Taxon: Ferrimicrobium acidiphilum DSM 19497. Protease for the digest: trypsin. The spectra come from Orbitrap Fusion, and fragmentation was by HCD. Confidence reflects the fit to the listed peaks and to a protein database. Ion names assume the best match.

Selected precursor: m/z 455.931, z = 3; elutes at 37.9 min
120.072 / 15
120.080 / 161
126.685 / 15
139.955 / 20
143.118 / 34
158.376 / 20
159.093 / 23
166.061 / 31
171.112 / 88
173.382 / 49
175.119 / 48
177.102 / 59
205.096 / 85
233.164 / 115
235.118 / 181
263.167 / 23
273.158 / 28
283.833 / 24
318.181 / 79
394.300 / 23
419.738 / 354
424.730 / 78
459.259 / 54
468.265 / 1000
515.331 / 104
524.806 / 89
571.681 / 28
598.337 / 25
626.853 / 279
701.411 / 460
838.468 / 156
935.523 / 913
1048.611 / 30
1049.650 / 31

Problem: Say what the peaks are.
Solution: 175.119: y1, 515.331: y4, 701.411: y5, 838.468: y6, 419.738: y6^2, 935.523: y7, 468.265: y7^2, 1048.611: y8, 524.806: y8^2, 598.337: y9^2, 626.853: y10^2, 171.112: b2, 318.181: b3, 143.118: a2, 177.102: int GF-28, 205.096: int GF, 235.118: int PH, 120.080: imm(F), 159.093: imm(W)

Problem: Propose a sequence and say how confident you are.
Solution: {"LGFIPHWNIIR": "99%"}

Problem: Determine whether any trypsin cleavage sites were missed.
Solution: None.

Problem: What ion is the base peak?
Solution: At m/z 468.265 the ion is y7^2, which denotes the last 7 residues (PHWNIIR), charge 2+.

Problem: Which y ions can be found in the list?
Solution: y1, y4, y5, y6, y7, y8, y9 and y10.